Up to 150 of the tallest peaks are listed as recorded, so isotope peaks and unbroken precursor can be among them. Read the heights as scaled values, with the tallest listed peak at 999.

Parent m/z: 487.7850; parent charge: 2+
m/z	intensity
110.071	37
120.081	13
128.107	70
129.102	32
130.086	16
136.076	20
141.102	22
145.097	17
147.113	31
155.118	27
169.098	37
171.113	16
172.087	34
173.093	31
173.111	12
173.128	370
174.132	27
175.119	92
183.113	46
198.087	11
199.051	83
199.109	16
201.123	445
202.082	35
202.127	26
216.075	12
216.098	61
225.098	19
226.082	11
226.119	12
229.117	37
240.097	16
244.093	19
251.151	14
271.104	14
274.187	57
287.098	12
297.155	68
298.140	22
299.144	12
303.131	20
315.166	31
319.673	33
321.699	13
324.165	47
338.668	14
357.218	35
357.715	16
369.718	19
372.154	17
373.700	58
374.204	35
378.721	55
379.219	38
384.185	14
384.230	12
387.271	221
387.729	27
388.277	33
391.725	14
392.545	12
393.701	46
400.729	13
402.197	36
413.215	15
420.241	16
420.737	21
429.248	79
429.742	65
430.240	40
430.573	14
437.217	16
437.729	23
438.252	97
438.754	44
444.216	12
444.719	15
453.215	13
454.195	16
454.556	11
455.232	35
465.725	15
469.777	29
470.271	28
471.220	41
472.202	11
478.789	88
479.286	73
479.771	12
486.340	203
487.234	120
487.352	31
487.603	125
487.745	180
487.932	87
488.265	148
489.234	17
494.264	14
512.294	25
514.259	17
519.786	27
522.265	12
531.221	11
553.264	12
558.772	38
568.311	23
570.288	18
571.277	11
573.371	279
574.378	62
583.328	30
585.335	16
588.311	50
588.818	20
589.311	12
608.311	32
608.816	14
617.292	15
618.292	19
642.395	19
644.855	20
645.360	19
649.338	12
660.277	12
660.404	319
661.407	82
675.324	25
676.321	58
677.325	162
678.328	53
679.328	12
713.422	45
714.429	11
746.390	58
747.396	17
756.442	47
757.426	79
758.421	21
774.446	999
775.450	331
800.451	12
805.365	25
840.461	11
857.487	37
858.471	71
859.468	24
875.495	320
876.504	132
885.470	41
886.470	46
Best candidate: VTNSSVIVR
Reliability: firm
Modifications: none | Calculated monoisotopic mass: 973.5556 Da | Mass error: -0.2 ppm | Cleavages seen: 7 of 8 | Stretches of unproven order: S5-V6
Fragment matches:
- y1, 175.119
- y2, 274.187
- y3, 387.271
- y5, 573.371
- y6, 660.404
- y7, 774.446
- y7(2+), 387.729
- y8, 875.495
- y8(2+), 438.252
- b2, 201.123
- b3, 315.166
- b4, 402.197
- b8, 800.451
- y6-H2O, 642.395
- y6-H2O(2+), 321.699
- y7-H2O, 756.442
- y7-NH3, 757.426
- y7-H2O(2+), 378.721
- y8-H2O, 857.487
- y8-NH3, 858.471
- y8-H2O(2+), 429.248
- y8-NH3(2+), 429.742
- b2-H2O, 183.113
- b3-H2O, 297.155
- b3-NH3, 298.140
- b4-H2O, 384.185
- b5-H2O, 471.220
- b5-NH3, 472.202
- b6-H2O, 570.288
- b6-NH3, 571.277
- a2, 173.128
- a4, 374.204
- internal TN-H2O, 198.087
- internal NS, 202.082
- internal TN, 216.098
- internal TNS, 303.131
- a2 M+1, 174.132
- b2 M+1, 202.127
- y7-H2O(2+) M+1, 379.219
- y3 M+1, 388.277
- y8-NH3(2+) M+1, 430.240
- y8(2+) M+1, 438.754
- y5 M+1, 574.378
- y6 M+1, 661.407
- y7 M+1, 775.450
- y8-NH3 M+1, 859.468
- y8 M+1, 876.504

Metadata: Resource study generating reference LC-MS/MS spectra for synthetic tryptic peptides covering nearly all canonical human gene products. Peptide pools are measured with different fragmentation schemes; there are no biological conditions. Sample details: run type: standard. Fragmentation: HCD. These are synthetic peptides, not a digest.